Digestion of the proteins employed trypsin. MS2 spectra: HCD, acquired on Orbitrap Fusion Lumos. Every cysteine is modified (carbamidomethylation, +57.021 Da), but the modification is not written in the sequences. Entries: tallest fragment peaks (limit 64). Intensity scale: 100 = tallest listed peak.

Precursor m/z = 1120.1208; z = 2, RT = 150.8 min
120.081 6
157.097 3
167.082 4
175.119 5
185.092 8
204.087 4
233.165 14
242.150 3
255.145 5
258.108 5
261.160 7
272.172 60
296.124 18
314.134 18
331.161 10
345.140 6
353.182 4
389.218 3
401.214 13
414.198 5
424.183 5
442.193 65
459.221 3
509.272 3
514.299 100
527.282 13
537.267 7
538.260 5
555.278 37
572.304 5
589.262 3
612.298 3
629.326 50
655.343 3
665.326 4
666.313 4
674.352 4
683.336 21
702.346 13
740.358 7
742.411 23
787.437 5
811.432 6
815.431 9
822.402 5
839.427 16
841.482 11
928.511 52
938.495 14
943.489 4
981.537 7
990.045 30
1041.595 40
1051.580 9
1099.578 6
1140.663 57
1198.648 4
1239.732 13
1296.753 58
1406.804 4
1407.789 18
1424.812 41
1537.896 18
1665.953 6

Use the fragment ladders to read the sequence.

A precursor at m/z 1120.1208 with charge 2+ means a neutral mass of 2238.227 Da.

We read the y series from the C-terminus, starting from water plus a proton (19.018):
y1 175.119: +156.101 = R
y2 272.172: +97.053 = P
y3 401.214: +129.042 = E
y4 514.299: +113.085 = L/I
y5 629.326: +115.027 = a gap consistent with D
y6 742.411: +113.085 = L/I
y7 841.482: +99.071 = V
y8 928.511: +87.029 = S
y9 1041.595: +113.084 = L/I
y10 1140.663: +99.068 = V
y11 1239.732: +99.069 = V
y12 1296.753: +57.021 = G
y13 1424.812: +128.059 = Q
y14 1537.896: +113.084 = L/I
y15 1665.953: +128.057 = Q
Going from the last y ion to the whole peptide (MH+): 573.28 = a stretch that the mass alone does not identify

b-ion series, N-terminus onward, starting at 1.007 (a proton):
b2 261.160: +260.153 = a gap that may be F + L/I (this step gives no order)
b? 702.346: +441.186 = a stretch that the mass alone does not identify
b? 815.431: +113.085 = L/I
b? 943.489: +128.058 = Q
b? 1099.578: +156.089 = a gap that may be R, or G + V (this step gives no order)
b? 1198.648: +99.070 = V

Given the precursor mass, the b ion at 261.160 and the y ion at 1665.953 break bonds that are 313.13 apart: a stretch that the mass alone does not identify

These steps get as far as [260.153 Da][313.13 Da]QLQGVVLSVL[115.027 Da]LEPR, leaving the gaps open. I and L are not distinguished.

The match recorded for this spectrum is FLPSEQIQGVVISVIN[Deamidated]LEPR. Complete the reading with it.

Gap 260.153 -> FL (260.152)
Gap 313.13 -> PSE (313.127)
Gap 115.027 -> N[Deamidated] (115.027)
The whole peptide comes to 2238.226 Da, against 2238.227 measured.

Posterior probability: 0.99
Peak labels: 175.119 = y1; 272.172 = y2; 401.214 = y3; 514.299 = y4; 629.326 = y5; 742.411 = y6; 841.482 = y7; 928.511 = y8; 1041.595 = y9; 1140.663 = y10; 1239.732 = y11; 1296.753 = y12; 1424.812 = y13; 1537.896 = y14; 1665.953 = y15; 990.045 = y18++; 261.160 = b2; 702.346 = b6; 815.431 = b7; 943.489 = b8; 1099.578 = b10; 1198.648 = b11; 255.145 = y2-NH3; 612.298 = y5-NH3; 1406.804 = y13-H2O; 1407.789 = y13-NH3; 981.537 = y18-NH3++; 233.165 = a2; 674.352 = a6; 787.437 = a7; 157.097 = GV internal; 167.082 = PS-H2O internal; 185.092 = PS internal; 242.150 = QI internal; 258.108 = EQ internal; 296.124 = PSE-H2O internal; 314.134 = PSE internal; 345.140 = SEQ internal; 442.193 = PSEQ internal; 555.278 = PSEQI internal; 683.336 = PSEQIQ internal; 120.081 = immonium F